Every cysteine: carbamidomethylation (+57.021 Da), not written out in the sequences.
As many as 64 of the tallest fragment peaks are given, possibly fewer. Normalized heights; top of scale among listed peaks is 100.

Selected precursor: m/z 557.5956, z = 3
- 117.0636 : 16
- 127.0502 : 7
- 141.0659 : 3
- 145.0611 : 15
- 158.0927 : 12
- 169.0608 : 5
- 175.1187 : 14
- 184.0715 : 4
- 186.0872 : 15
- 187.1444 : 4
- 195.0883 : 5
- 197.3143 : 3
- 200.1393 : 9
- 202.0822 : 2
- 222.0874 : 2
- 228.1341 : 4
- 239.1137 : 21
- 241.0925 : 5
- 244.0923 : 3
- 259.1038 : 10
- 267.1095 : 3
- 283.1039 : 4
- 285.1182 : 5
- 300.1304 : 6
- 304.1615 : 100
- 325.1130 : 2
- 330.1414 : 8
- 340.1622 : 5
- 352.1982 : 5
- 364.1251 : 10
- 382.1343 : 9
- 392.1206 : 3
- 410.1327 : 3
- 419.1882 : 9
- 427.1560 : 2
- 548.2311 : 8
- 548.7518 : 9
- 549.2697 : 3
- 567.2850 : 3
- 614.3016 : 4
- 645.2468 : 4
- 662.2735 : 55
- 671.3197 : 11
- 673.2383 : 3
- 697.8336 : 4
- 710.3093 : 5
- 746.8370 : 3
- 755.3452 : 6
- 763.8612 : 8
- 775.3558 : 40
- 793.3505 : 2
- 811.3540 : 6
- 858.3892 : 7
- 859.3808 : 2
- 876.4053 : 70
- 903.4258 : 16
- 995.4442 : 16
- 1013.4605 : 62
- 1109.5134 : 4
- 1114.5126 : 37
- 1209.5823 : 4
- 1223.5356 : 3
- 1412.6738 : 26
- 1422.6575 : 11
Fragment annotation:
a2 117.0636
b2-H2O 127.0502
b2 145.0611
y1-NH3 158.0927
y1 175.1187
SN-H2O internal 184.0715
NA internal 186.0872
NI-CO internal 200.1393
SN internal 202.0822
NI internal 228.1341
TH internal 239.1137
b3-H2O 241.0925
NE internal 244.0923
b3 259.1038
NAN internal 300.1304
y2 304.1615
b4 330.1414
THT internal 340.1622
ITH internal 352.1982
y3 419.1882
b5-NH3 427.1560
y4 548.2311
y9-H2O^2 548.7518
y10^2 614.3016
y5-NH3 645.2468
y5 662.2735
y11^2 671.3197
y12-H2O^2 697.8336
y13-NH3^2 755.3452
y13^2 763.8612
y6 775.3558
y7-H2O 858.3892
y7-NH3 859.3808
y7 876.4053
y8-H2O 995.4442
y8 1013.4605
y9 1114.5126
y10-H2O 1209.5823
y12 1412.6738
Best candidate: GSNANITHTINEDER
Estimated probability: 99%
Modified residues: none; Theoretical neutral mass: 1669.7656 Da; Precursor error: -0.4 ppm; Share of listed intensity explained: 85%; From protein: Fimbrin (SMACR_06170, A0A8S8ZRL9); Protein positions: 128-142; Protein's organism: Sordaria macrospora; Residues the ladder does not order: G1-S2

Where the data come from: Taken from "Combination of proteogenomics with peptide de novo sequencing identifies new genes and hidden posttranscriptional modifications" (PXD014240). The biological material was derived from Sordaria macrospora. Digestion of the proteins employed trypsin.